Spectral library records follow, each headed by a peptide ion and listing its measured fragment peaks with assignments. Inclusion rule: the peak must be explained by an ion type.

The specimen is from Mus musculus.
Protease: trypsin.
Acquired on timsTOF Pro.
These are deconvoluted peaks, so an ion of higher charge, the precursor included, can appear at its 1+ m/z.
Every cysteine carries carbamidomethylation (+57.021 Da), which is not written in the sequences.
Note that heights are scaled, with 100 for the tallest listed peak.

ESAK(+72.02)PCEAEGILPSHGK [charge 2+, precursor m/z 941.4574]
```
{460.240, 17} = a4
{488.236, 98} = b4
{525.280, 84} = y5
{638.362, 96} = y6
{697.846, 50} = y13(2+)
{791.443, 42} = y8-NH3
{859.897, 17} = b16-NH3(2+)
{945.397, 27} = b8
{1008.544, 24} = y10
{1074.454, 29} = b9
{1394.675, 100} = y13
{1594.777, 60} = y14
{1665.825, 60} = y15
```
Estimated confidence: probable